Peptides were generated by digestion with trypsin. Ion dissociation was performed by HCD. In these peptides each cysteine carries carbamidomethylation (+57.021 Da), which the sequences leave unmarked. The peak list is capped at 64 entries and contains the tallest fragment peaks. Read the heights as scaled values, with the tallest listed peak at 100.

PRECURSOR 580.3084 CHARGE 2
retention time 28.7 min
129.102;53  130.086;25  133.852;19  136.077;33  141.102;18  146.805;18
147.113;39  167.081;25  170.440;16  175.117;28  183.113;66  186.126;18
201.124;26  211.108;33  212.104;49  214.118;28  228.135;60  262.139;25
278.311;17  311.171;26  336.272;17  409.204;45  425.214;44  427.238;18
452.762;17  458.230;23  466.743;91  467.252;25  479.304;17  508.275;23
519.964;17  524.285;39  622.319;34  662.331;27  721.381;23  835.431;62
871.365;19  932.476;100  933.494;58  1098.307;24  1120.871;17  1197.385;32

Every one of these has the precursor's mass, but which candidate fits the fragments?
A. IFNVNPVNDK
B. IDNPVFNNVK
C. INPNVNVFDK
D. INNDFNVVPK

C, sequence INPNVNVFDK. A count of matched b and y ions gives 2 for A, 2 for B, 10 for C and 4 for D.

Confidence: 0.99
Explained peaks: 129.102 (y1-H2O); 130.086 (y1-NH3); 147.113 (y1); 211.108 (b2-NH3); 212.104 (internal NP); 214.118 (internal NV); 228.135 (b2); 262.139 (y2); 311.171 (internal PNV); 409.204 (y3); 425.214 (internal NPNV); 458.230 (y8-NH3^2+); 466.743 (y8^2+); 508.275 (y4); 622.319 (y5); 721.381 (y6); 835.431 (y7); 932.476 (y8)